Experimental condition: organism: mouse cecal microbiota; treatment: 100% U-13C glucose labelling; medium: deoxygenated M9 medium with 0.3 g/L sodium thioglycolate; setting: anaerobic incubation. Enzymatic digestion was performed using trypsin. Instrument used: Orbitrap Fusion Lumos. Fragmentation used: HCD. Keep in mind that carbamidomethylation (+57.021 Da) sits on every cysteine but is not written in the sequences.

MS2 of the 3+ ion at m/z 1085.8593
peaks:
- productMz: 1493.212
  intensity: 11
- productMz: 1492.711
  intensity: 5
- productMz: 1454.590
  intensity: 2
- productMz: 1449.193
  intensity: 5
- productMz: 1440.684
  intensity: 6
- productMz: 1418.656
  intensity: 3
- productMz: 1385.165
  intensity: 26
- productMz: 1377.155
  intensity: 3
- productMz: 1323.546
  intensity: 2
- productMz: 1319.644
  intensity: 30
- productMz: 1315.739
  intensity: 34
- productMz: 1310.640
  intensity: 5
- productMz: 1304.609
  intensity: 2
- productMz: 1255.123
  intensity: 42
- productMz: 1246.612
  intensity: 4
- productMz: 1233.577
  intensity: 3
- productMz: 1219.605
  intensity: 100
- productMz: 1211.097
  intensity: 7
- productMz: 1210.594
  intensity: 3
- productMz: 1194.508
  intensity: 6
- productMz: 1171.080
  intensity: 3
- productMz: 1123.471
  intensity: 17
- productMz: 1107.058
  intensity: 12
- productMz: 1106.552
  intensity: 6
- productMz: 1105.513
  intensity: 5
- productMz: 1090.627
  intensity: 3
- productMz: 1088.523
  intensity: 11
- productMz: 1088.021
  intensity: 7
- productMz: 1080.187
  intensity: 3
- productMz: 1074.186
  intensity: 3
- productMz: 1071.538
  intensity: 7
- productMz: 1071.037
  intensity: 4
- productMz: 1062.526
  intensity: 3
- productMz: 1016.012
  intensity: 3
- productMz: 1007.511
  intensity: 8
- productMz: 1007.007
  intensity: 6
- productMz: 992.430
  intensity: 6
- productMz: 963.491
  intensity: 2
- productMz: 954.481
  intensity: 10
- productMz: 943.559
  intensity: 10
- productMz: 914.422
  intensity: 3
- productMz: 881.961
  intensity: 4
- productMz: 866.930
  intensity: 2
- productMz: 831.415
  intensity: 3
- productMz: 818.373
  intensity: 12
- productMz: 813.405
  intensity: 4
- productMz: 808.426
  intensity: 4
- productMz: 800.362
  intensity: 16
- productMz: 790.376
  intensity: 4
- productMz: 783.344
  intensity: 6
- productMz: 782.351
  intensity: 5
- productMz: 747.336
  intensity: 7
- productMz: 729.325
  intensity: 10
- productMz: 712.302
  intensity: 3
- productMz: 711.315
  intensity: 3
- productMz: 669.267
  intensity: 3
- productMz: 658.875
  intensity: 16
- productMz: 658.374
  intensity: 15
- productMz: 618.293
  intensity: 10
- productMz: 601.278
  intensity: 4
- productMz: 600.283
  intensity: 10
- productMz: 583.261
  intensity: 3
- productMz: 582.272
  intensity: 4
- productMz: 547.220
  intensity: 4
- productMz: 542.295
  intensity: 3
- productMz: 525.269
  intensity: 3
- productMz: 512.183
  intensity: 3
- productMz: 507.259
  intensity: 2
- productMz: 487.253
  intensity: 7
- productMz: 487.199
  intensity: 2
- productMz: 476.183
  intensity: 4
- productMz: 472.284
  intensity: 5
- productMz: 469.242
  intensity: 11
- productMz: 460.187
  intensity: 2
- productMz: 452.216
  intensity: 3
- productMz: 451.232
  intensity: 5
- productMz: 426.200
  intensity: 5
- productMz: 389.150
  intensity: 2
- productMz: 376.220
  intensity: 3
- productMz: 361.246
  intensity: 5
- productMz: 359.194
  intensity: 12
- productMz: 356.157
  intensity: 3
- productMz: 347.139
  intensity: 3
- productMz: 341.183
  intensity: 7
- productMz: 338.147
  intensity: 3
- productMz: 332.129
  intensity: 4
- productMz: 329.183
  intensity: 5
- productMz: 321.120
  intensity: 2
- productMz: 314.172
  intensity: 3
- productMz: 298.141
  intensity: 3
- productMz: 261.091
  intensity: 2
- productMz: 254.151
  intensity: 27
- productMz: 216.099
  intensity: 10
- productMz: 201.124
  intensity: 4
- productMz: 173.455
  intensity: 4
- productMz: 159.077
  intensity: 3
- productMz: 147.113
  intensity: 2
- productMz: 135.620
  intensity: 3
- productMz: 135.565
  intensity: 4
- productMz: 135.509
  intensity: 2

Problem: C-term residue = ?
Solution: K = lysine.

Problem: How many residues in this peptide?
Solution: It contains 29 residues.

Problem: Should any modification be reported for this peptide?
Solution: None.

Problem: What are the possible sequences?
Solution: GTLSQMEAPEAQSYFANDPQFPSRLETIK - high

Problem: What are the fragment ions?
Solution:
- y1, 147.113
- y3, 361.246
- y8, 943.559
- y8^2, 472.284
- y9, 1090.627
- y11, 1315.739
- y11^2, 658.374
- y14^2, 808.426
- y15^2, 881.961
- y16^2, 963.491
- y17^2, 1007.007
- y18^2, 1071.037
- y19^2, 1106.552
- y20^2, 1171.080
- y21^2, 1219.605
- y22^2, 1255.123
- y23^2, 1319.644
- y24^2, 1385.165
- y25^2, 1449.193
- y26^2, 1492.711
- b2, 159.077
- b4, 359.194
- b5, 487.253
- b6, 618.293
- b7, 747.336
- b8, 818.373
- y16-H2O^2, 954.481
- y18-NH3^2, 1062.526
- y21-H2O^2, 1210.594
- y21-NH3^2, 1211.097
- y22-NH3^2, 1246.612
- y23-H2O^2, 1310.640
- y25-NH3^2, 1440.684
- b3-H2O, 254.151
- b4-H2O, 341.183
- b5-H2O, 469.242
- b6-H2O, 600.283
- b7-H2O, 729.325
- b8-H2O, 800.362
- a8, 790.376
- p-NH3^3, 1080.187
- LS internal, 201.124
- SQ internal, 216.099
- ME internal, 261.091
- EAP internal, 298.141
- LSQ internal, 329.183
- MEA internal, 332.129
- SQM internal, 347.139
- QME internal, 389.150
- PEAQ internal, 426.200
- QMEA internal, 460.187
- SQME internal, 476.183
- y11^2 iso1, 658.875
- y17^2 iso1, 1007.511
- y18^2 iso1, 1071.538
- y19^2 iso1, 1107.058
- y26^2 iso1, 1493.212